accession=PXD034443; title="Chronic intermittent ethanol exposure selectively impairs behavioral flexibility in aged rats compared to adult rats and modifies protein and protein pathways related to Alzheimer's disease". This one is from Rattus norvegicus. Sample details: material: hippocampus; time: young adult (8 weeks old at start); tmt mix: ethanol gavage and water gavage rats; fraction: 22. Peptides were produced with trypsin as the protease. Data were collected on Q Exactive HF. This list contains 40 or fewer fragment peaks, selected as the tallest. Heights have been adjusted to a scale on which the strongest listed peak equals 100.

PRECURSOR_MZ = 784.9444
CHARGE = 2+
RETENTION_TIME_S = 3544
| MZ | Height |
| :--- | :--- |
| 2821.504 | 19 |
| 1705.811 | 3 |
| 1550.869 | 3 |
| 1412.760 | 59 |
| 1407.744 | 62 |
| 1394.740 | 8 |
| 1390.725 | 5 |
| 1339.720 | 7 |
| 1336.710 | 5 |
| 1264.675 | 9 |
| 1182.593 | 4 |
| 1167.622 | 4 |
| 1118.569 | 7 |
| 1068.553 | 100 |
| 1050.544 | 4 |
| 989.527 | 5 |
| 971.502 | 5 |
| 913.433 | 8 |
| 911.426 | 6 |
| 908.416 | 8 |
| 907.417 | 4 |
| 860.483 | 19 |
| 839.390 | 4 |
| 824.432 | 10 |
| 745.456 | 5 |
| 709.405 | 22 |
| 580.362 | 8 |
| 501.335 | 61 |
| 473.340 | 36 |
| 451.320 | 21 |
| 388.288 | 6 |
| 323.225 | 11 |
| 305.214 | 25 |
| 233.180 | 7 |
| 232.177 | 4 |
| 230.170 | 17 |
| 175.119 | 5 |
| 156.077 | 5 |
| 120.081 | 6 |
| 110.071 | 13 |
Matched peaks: 451.320: y1 | 580.362: y2 | 709.405: y3 | 824.432: y4 | 971.502: y5 | 1068.553: y6 | 1167.622: y7 | 501.335: b2 | 745.456: b4 | 860.483: b5 | 989.527: b6 | 1118.569: b7 | 1050.544: y6-H2O | 473.340: a2 | 120.081: Imm-F | 305.214: cleaved tag
Sequence: (+304.21)-PVPFDEEK(+304.21), 99%
PTMs: a TMTpro tag on the N-terminus and a TMTpro tag on K8
Order taken from the database: none